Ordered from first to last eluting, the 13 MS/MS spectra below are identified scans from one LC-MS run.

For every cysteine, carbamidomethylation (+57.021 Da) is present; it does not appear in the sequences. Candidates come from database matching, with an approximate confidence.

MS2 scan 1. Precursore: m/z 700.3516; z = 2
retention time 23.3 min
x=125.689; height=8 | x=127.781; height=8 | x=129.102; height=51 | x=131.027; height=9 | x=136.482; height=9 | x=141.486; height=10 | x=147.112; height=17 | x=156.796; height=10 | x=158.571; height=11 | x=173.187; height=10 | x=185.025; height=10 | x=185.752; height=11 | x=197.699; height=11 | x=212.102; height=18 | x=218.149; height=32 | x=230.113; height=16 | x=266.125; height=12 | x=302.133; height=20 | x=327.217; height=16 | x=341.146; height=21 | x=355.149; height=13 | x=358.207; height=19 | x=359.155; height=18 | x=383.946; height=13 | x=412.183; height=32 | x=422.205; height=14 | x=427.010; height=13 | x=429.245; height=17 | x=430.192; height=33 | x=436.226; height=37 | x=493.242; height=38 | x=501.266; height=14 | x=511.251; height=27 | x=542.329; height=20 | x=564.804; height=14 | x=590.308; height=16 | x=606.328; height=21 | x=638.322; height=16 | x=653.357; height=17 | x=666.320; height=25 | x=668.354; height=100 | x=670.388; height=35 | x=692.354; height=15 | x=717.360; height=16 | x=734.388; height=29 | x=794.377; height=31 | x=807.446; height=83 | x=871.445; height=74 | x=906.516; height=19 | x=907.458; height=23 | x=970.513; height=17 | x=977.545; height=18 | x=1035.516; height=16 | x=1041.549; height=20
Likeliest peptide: AGTEAVHQIAGM(ox)AK - secure, 99%
Molecular formula: C58H98N18O20S
Calculated mass: 1398.6925 Da
Mass error: -2.8 ppm
Intensity explained: 80%
Order taken from the database: A1-T3
Interpreted peaks: [(129.102, "y1-18"), (147.112, "y1"), (212.102, "b3-18"), (218.149, "y2"), (230.113, "b3"), (266.125, "internal-HQ"), (302.133, "internal-TEA"), (341.146, "b4-18"), (358.207, "y4-64"), (359.155, "b4"), (412.183, "b5-18"), (422.205, "y4"), (429.245, "y5-64"), (430.192, "b5"), (436.226, "y8(2+)"), (493.242, "y5"), (511.251, "b6-18"), (542.329, "y6-64"), (606.328, "y6"), (638.322, "a7"), (666.320, "b7"), (668.354, "precursor-64(2+)"), (670.388, "y7-64"), (717.360, "y7-17"), (734.388, "y7"), (794.377, "b8"), (807.446, "y8-64"), (871.445, "y8"), (906.516, "y9-64"), (907.458, "b9"), (970.513, "y9"), (977.545, "y10-64"), (1035.516, "b11"), (1041.549, "y10")]

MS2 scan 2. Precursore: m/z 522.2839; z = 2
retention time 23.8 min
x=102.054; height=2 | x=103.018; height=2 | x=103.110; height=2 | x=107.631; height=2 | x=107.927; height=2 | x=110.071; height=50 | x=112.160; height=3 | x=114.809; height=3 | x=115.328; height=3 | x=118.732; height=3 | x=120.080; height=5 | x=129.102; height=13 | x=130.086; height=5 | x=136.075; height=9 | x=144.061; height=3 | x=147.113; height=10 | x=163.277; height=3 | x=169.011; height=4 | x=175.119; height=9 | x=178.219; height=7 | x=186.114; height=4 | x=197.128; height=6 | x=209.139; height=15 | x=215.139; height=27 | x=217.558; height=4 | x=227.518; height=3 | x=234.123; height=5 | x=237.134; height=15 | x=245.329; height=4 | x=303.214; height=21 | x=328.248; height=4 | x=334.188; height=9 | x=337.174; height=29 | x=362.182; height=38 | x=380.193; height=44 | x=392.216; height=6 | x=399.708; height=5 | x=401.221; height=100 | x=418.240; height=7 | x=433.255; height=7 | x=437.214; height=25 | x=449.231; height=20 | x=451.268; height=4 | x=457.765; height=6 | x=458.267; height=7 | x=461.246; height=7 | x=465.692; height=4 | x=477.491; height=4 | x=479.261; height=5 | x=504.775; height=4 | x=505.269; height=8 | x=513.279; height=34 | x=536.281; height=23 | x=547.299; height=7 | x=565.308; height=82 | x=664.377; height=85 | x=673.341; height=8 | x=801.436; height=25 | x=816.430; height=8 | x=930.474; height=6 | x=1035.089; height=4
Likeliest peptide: ELHVFDRK - secure, 99%
Molecular formula: C47H74N14O13
Calculated mass: 1042.5560 Da
Mass error: -2.6 ppm
Intensity explained: 74%
Order taken from the database: none
Interpreted peaks: [(102.054, "a1"), (110.071, "imm(H)"), (120.080, "imm(F)"), (129.102, "y1-18"), (130.086, "y1-17"), (147.113, "y1"), (209.139, "internal-HV-28"), (215.139, "a2"), (237.134, "internal-HV"), (303.214, "y2"), (362.182, "b3-18"), (380.193, "b3"), (392.216, "y6-18(2+)"), (401.221, "y6(2+)"), (418.240, "y3"), (449.231, "b7(2+)"), (451.268, "a4"), (457.765, "y7(2+)"), (458.267, "y7(2+)+i"), (461.246, "b4-18"), (479.261, "b4"), (513.279, "precursor-18(2+)"), (547.299, "y4-18"), (565.308, "y4"), (664.377, "y5"), (801.436, "y6")]

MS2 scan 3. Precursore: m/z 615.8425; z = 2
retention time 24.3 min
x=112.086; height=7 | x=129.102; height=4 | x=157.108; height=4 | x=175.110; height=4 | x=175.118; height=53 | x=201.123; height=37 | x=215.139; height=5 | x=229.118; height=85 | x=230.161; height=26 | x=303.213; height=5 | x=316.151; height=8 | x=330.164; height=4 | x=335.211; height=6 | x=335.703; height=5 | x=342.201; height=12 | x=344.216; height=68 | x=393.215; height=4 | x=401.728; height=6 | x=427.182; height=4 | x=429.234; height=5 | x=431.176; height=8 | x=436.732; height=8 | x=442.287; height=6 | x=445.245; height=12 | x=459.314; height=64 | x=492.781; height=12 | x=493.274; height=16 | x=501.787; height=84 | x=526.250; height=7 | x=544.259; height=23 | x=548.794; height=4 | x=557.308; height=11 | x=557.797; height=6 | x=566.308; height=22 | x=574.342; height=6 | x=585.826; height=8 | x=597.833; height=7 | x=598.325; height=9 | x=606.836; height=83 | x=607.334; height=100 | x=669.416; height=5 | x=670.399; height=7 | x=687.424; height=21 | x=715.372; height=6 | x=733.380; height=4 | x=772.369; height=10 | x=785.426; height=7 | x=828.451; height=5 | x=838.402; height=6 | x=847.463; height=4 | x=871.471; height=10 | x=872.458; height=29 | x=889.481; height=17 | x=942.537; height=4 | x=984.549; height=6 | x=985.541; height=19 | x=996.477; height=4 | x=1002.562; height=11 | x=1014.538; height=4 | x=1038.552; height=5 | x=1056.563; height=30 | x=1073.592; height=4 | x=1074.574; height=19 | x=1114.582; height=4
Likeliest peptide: VEISDLDKRR - secure, 99%
Molecular formula: C51H91N17O18
Calculated mass: 1229.6728 Da
Mass error: -1.9 ppm
Intensity explained: 86%
Order taken from the database: K8-R9
Interpreted peaks: [(112.086, "imm(R-17)"), (157.108, "y1-18"), (175.118, "y1"), (201.123, "a2"), (229.118, "b2"), (316.151, "internal-ISD"), (330.164, "internal-EIS"), (335.211, "y5-18(2+)"), (335.703, "y5-17(2+)"), (342.201, "b3"), (344.216, "y5(2+)"), (393.215, "y6-17(2+)"), (401.728, "y6(2+)"), (429.234, "b4"), (431.176, "internal-SDLD"), (436.732, "y7-17(2+)"), (442.287, "y3-17"), (445.245, "y7(2+)"), (459.314, "y3"), (492.781, "y8-18(2+)"), (493.274, "y8-17(2+)"), (501.787, "y8(2+)"), (526.250, "b5-18"), (544.259, "b5"), (557.797, "y9-17(2+)"), (566.308, "y9(2+)"), (574.342, "y4"), (606.836, "precursor-18(2+)"), (607.334, "precursor-17(2+)"), (669.416, "y5-18"), (670.399, "y5-17"), (687.424, "y5"), (772.369, "b7"), (785.426, "y6-17"), (871.471, "y7-18"), (872.458, "y7-17"), (889.481, "y7"), (984.549, "y8-18"), (985.541, "y8-17"), (1002.562, "y8"), (1038.552, "b9-18"), (1056.563, "b9"), (1114.582, "y9-17")]

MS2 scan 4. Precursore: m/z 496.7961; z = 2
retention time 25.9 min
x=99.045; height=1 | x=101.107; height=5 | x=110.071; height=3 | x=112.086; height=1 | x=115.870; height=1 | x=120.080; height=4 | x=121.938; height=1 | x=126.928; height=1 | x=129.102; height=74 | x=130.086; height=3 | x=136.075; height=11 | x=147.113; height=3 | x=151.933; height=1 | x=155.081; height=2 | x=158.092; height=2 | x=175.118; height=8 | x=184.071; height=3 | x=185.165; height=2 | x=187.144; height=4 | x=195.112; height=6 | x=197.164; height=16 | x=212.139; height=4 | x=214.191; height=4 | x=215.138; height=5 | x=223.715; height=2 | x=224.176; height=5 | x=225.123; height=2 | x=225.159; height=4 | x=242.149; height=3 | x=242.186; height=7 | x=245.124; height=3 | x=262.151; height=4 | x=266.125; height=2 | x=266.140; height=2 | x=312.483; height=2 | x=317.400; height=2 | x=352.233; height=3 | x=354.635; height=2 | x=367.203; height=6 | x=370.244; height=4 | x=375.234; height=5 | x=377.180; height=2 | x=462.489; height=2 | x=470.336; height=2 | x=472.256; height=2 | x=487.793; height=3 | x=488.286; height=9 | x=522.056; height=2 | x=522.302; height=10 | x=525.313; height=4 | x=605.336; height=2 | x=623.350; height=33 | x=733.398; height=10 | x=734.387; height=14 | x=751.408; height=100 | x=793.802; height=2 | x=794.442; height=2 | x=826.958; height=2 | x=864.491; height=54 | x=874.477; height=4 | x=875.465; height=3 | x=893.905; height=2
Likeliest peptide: KIQTFISR - secure, 99%
Molecular formula: C45H77N13O12
Calculated mass: 991.5815 Da
Mass error: -3.8 ppm
Intensity explained: 63%
Order taken from the database: none
Interpreted peaks: [(101.107, "a1"), (112.086, "imm(R-17)"), (120.080, "imm(F)"), (158.092, "y1-17"), (175.118, "y1"), (214.191, "a2"), (224.176, "b2-18"), (225.159, "b2-17"), (242.149, "internal-IQ"), (242.186, "b2"), (245.124, "y2-17"), (262.151, "y2"), (352.233, "b3-18"), (367.203, "y6-18(2+)"), (370.244, "b3"), (375.234, "y3"), (377.180, "internal-QTF"), (487.793, "precursor-18(2+)"), (488.286, "precursor-17(2+)"), (522.302, "y4"), (605.336, "y5-18"), (623.350, "y5"), (733.398, "y6-18"), (734.387, "y6-17"), (751.408, "y6"), (864.491, "y7")]

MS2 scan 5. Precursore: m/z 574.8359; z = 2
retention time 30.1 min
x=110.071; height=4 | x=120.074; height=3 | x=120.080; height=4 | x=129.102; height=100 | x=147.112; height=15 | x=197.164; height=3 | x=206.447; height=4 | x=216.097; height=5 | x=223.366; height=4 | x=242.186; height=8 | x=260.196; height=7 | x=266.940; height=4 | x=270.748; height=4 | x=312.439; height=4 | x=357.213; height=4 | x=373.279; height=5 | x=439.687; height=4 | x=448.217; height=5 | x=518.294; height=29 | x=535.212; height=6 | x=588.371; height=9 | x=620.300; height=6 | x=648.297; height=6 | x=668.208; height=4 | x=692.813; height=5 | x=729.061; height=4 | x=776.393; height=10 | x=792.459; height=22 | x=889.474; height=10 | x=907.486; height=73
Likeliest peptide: IKDGFSQIIK - secure, 99%
Molecular formula: C53H89N13O15
Calculated mass: 1147.6601 Da
Mass error: -2.5 ppm
Intensity explained: 82%
Order taken from the database: G4-F5, S6-Q7
Interpreted peaks: [(120.080, "imm(F)"), (129.102, "y1-18"), (147.112, "y1"), (216.097, "internal-SQ"), (242.186, "b2"), (260.196, "y2"), (357.213, "b3"), (373.279, "y3"), (448.217, "internal-KDGF"), (518.294, "y9(2+)"), (588.371, "y5"), (776.393, "b7"), (792.459, "y7"), (889.474, "b8"), (907.486, "y8")]

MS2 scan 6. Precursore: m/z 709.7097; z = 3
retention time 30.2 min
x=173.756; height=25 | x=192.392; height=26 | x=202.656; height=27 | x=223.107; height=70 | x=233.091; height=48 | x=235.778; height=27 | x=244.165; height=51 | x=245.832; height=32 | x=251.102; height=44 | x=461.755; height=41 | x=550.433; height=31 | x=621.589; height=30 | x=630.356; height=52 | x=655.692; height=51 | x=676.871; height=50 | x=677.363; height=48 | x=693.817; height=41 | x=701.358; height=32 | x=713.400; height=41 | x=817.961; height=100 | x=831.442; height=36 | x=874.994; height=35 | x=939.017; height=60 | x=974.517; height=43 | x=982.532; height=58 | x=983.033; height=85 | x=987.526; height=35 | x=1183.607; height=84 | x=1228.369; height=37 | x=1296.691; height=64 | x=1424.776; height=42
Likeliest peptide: YSAGNPIKISLSEHNQQLK - probable, 90%
Molecular formula: C93H151N27O30
Calculated mass: 2126.1120 Da
Mass error: -2.2 ppm
Intensity explained: 54%
Order taken from the database: A3-G4, P6-I7, S10-H14, N15-K19
Interpreted peaks: [(223.107, "a2"), (233.091, "b2-18"), (251.102, "b2"), (630.356, "y5"), (817.961, "y14(2+)"), (831.442, "b8"), (874.994, "y15(2+)"), (939.017, "y17(2+)"), (982.532, "y18(2+)"), (983.033, "y18(2+)+i"), (1183.607, "y10"), (1296.691, "y11"), (1424.776, "y12")]

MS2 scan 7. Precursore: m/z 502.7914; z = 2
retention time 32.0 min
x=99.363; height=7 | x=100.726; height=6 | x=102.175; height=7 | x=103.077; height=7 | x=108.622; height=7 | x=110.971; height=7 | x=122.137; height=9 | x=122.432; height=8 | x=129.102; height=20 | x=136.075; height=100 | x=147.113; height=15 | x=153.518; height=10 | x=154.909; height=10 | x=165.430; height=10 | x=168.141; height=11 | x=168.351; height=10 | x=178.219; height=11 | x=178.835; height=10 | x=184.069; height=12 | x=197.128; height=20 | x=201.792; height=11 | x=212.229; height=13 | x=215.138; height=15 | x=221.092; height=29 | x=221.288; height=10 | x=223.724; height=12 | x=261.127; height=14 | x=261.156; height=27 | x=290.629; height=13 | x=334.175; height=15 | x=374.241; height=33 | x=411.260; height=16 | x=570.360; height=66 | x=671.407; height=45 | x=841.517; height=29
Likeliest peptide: YGITPVINK - secure, 99%
Molecular formula: C47H77N11O13
Calculated mass: 1003.5702 Da
Mass error: -2.0 ppm
Intensity explained: 67%
Order taken from the database: P5-V6
Interpreted peaks: [(129.102, "y1-18"), (136.075, "imm(Y)"), (147.113, "y1"), (197.128, "internal-PV"), (215.138, "internal-IT"), (221.092, "b2"), (261.156, "y2"), (334.175, "b3"), (374.241, "y3"), (411.260, "internal-ITPV"), (570.360, "y5"), (671.407, "y6"), (841.517, "y8")]

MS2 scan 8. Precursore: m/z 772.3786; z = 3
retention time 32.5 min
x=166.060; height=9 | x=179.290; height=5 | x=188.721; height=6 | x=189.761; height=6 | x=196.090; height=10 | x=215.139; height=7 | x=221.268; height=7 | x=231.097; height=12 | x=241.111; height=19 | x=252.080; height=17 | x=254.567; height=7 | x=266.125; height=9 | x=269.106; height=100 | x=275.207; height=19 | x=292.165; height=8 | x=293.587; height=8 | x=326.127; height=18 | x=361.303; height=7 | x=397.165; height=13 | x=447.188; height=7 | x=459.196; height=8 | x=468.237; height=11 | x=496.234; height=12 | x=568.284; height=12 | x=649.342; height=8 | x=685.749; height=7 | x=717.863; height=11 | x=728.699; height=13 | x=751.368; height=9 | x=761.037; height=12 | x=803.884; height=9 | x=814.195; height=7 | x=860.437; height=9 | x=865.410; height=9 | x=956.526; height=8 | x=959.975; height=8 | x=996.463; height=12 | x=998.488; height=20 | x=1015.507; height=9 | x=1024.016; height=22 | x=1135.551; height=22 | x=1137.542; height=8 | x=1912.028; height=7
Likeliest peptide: MHGAVTLGDGGALHDVTNMYKK - probable, 90%
Molecular formula: C99H159N29O31S2
Calculated mass: 2314.1198 Da
Mass error: -2.5 ppm
Intensity explained: 63%
Order taken from the database: T6-G11, A12-L13, D15-Y20
Interpreted peaks: [(215.139, "internal-TL"), (241.111, "a2"), (266.125, "internal-HGA"), (269.106, "b2"), (275.207, "y2"), (292.165, "internal-YK"), (326.127, "b3"), (397.165, "b4"), (468.237, "a5"), (496.234, "b5"), (568.284, "y9(2+)"), (728.699, "y21(3+)"), (865.410, "b18-17(2+)"), (959.975, "y18(2+)"), (996.463, "b11"), (998.488, "y8"), (1015.507, "y20-17(2+)"), (1024.016, "y20(2+)"), (1135.551, "y9")]

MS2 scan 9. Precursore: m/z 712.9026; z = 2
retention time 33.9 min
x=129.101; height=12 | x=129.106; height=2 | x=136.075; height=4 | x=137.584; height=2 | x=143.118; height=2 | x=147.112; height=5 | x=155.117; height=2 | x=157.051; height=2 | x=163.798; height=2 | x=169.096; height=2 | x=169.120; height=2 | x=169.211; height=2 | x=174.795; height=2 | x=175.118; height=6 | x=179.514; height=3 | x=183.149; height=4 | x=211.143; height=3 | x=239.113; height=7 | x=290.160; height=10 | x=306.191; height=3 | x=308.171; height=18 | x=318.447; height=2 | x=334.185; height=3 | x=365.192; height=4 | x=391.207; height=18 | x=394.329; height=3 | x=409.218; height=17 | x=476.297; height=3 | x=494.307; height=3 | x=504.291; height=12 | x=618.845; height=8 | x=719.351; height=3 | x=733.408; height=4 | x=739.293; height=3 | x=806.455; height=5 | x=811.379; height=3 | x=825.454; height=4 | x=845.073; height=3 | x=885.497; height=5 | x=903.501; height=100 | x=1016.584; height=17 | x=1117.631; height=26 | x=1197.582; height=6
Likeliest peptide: GIHTIPANSIFVR - probable, 90%
Molecular formula: C65H105N19O17
Calculated mass: 1423.7936 Da
Mass error: -2.1 ppm
Intensity explained: 75%
Order taken from the database: G1-H3, A7-V12
Interpreted peaks: [(143.118, "a2"), (169.096, "internal-PA"), (175.118, "y1"), (183.149, "internal-IP-28"), (211.143, "internal-IP"), (239.113, "internal-HT"), (290.160, "b3-18"), (308.171, "b3"), (391.207, "b4-18"), (409.218, "b4"), (504.291, "b5-18"), (618.845, "y11-18(2+)"), (806.455, "y7"), (885.497, "y8-18"), (903.501, "y8"), (1016.584, "y9"), (1117.631, "y10")]

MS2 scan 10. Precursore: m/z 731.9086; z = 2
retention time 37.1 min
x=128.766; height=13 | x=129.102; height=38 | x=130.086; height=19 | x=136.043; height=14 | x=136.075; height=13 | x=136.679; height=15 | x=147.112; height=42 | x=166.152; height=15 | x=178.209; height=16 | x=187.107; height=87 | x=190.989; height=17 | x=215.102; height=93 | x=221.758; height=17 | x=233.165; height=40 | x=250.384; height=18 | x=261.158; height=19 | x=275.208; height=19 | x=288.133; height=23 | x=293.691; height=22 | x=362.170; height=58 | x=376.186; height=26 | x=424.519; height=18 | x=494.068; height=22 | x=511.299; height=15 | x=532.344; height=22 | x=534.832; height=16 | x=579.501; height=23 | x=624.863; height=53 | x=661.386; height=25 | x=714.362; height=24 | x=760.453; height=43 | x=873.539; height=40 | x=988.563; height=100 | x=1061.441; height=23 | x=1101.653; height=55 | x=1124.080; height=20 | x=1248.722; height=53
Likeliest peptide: DVFLDLVEKEKK - secure, 99%
Molecular formula: C67H111N15O21
Calculated mass: 1461.8079 Da
Mass error: -3.6 ppm
Intensity explained: 71%
Order taken from the database: D1-V2, K9-E10
Interpreted peaks: [(129.102, "y1-18"), (130.086, "y1-17"), (147.112, "y1"), (187.107, "a2"), (215.102, "b2"), (233.165, "internal-FL-28"), (261.158, "internal-FL"), (275.208, "y2"), (362.170, "b3"), (376.186, "internal-FLD"), (532.344, "y4"), (624.863, "y10(2+)"), (661.386, "y5"), (760.453, "y6"), (873.539, "y7"), (988.563, "y8"), (1101.653, "y9"), (1248.722, "y10")]

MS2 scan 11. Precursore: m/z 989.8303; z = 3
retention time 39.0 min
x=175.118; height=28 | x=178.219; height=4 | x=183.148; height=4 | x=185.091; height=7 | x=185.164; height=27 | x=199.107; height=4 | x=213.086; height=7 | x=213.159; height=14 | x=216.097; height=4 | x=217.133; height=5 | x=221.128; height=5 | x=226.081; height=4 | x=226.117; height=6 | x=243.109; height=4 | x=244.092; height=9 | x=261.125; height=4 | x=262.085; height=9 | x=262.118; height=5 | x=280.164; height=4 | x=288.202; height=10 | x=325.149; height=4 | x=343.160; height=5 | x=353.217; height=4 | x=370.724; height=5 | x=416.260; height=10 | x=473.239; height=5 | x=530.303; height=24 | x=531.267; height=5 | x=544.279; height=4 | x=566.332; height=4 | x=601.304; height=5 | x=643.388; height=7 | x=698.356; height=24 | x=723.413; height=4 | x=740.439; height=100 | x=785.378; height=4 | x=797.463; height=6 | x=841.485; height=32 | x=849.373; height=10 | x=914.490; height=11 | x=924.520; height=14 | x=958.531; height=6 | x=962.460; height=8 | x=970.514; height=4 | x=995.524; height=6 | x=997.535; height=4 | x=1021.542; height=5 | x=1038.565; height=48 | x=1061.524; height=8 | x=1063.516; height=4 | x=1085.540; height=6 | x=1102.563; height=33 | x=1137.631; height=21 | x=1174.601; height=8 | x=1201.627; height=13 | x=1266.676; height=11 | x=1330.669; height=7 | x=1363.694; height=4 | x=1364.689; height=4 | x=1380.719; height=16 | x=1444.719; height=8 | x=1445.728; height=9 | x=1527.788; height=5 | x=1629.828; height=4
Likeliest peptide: LVSAKNETAM(ox)LTTFNEVNM(ox)TPINQIR - secure, 99%
Molecular formula: C126H211N35O43S2
Calculated mass: 2966.4841 Da
Mass error: -5.1 ppm
Intensity explained: 78%
Order taken from the database: L1-V2, S3-A9, T12-F14, N18-M19
Interpreted peaks: [(175.118, "y1"), (185.164, "a2"), (199.107, "internal-TP"), (213.159, "b2"), (216.097, "internal-NE-28"), (226.081, "internal-NE-18"), (243.109, "internal-NQ"), (244.092, "internal-NE"), (261.125, "internal-M(ox)L"), (262.085, "internal-NM(ox)"), (262.118, "internal-FN"), (288.202, "y2"), (325.149, "internal-NEV-18"), (343.160, "internal-NEV"), (353.217, "b4-18"), (370.724, "y6(2+)"), (416.260, "y3"), (530.303, "y4"), (531.267, "b10(2+)"), (643.388, "y5"), (723.413, "y6-17"), (740.439, "y6"), (841.485, "y7"), (914.490, "b9"), (924.520, "y8-64"), (970.514, "y8-18"), (1038.565, "y9-64"), (1061.524, "b10"), (1085.540, "y9-17"), (1102.563, "y9"), (1137.631, "y10-64"), (1174.601, "b11"), (1201.627, "y10"), (1266.676, "y11-64"), (1330.669, "y11"), (1380.719, "y12-64"), (1444.719, "y12"), (1445.728, "y12+i"), (1527.788, "y13-64")]

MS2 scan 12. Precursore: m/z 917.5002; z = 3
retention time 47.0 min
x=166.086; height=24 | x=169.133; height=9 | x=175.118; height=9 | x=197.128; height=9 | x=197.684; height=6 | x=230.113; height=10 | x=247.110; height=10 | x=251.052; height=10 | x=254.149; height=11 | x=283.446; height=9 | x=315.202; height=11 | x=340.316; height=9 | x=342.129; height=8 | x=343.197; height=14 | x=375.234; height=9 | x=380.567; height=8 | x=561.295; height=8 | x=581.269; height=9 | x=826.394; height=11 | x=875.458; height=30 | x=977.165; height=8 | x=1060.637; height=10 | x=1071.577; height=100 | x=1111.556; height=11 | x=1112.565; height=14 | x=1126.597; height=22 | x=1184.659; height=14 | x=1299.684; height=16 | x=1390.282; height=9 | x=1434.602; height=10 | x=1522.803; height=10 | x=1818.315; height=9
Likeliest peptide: LTGAIATIKPDEIQDLPVSNLGESLR - probable, 90%
Molecular formula: C120H204N32O41
Calculated mass: 2749.4862 Da
Mass error: -2.7 ppm
Intensity explained: 55%
Order taken from the database: L1-A4, I5-Q14, P17-V18, S19-L21, G22-E23, S24-L25
Interpreted peaks: [(175.118, "y1"), (197.128, "b2-18"), (230.113, "internal-TGA"), (254.149, "b3-18"), (315.202, "a4"), (342.129, "internal-PDE"), (343.197, "b4"), (375.234, "y3"), (561.295, "y5"), (875.458, "y8"), (1071.577, "y10"), (1184.659, "y11"), (1299.684, "y12")]

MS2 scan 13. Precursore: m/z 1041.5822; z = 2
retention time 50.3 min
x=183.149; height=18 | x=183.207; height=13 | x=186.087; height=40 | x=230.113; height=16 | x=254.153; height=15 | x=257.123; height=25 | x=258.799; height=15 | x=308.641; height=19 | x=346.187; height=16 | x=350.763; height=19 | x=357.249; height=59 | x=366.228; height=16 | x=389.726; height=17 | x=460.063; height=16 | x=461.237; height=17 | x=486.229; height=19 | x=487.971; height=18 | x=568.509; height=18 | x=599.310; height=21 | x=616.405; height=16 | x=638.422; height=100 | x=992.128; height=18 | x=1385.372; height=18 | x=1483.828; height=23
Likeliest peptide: NAATQIVQTEQFLPLAPLK - probable, 90%
Molecular formula: C95H156N24O28
Calculated mass: 2081.1521 Da
Mass error: -1.1 ppm
Intensity explained: 49%
Order taken from the database: N1-A2, T4-Q5, V7-L13, P14-A16, P17-K19
Interpreted peaks: [(186.087, "b2"), (230.113, "internal-TQ"), (257.123, "b3"), (357.249, "y3"), (486.229, "b5"), (599.310, "b6"), (638.422, "y6")]

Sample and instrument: The sample material stems from Flavobacterium johnsoniae UW101. Sample conditions: strain: UW101; extract: SDS-PAGE gel bands, trypsin digest. Proteins were proteolysed with trypsin. Tandem mass spectra were obtained on Orbitrap Fusion Lumos.